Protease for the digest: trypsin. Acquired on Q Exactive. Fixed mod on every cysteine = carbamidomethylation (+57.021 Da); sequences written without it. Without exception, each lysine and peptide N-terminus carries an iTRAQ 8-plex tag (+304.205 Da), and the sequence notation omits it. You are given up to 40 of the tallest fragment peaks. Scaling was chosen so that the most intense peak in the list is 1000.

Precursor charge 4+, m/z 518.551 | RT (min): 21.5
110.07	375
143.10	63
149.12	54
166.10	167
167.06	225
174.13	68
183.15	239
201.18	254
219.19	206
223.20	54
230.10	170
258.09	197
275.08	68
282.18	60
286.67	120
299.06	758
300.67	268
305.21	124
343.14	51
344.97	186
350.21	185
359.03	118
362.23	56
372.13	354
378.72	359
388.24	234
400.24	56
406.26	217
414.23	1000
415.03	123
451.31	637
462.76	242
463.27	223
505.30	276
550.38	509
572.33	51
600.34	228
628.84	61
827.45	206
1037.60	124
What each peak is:
ion	m/z
y1+ +K	451.31
y2+ +V	550.38
b1+ +T	406.26
b3+ +GH	600.34
b3++	300.67
b4++ +V	350.21
b5++ +G	378.72
b6++ +A	414.23
b7++ +P	462.76
b8+ +I	1037.60
int. PC-CO	230.10
int. PC	258.09
int. CN	275.08
int. API	282.18
int. PCN	372.13
Imm-H	110.07
tag ion	305.21
Possible identities:
#1 TGHVGAPIPCNIVK - very strong
PTMs: only the fixed ones
Explained intensity: 57%
Backbone bonds with an ion: 9 of 13
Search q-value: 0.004
From protein: Long-chain-fatty-acid--CoA ligase (A0A5J6BAJ3)
Measured neutral mass: 2070.175 Da